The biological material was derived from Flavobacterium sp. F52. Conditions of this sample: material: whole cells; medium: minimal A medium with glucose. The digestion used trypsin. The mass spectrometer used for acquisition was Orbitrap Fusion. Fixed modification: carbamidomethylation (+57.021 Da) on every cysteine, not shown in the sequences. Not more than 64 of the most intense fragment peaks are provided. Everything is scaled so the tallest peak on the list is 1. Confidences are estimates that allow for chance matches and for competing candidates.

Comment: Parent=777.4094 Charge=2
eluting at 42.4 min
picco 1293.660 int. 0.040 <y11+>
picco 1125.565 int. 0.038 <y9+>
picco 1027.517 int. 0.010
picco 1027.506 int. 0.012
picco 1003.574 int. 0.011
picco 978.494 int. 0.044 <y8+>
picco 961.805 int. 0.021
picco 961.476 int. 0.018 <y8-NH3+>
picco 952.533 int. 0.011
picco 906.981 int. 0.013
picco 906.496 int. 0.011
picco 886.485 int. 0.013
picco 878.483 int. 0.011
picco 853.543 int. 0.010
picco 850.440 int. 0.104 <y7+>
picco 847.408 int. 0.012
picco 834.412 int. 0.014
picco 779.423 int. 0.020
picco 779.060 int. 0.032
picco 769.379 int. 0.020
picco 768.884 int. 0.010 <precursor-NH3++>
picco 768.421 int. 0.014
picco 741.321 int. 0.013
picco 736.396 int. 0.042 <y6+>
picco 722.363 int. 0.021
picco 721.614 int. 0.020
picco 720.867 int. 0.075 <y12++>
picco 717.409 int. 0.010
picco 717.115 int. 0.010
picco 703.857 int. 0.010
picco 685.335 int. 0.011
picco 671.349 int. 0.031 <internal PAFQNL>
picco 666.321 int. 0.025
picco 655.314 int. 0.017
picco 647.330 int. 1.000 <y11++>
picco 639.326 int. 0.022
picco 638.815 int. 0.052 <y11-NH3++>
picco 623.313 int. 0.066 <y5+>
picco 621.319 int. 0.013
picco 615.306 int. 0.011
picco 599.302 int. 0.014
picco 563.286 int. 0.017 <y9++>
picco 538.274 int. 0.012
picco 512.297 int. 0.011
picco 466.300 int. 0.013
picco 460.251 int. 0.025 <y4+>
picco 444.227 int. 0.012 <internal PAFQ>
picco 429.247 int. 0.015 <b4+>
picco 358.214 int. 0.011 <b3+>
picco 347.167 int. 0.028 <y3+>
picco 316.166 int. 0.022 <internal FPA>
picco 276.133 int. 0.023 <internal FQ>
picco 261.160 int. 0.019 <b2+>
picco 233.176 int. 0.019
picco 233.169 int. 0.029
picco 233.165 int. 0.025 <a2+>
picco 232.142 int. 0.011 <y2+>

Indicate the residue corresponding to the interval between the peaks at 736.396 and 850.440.
Measured gap 114.044 versus residue mass 114.043: a match to asparagine (N).

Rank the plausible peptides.
1. LFPAFQNLYLDGR (prob. 99%)

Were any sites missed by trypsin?
Zero missed sites.

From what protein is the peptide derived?
Glucose-6-phosphate 1-dehydrogenase (zwf, A0AAC9D3U8, Flavobacterium anhuiense), residues 26 to 38.

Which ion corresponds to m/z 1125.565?
The peak at m/z 1125.565 comes from y9+, that is, the last 9 residues (FQNLYLDGR), charge 1+.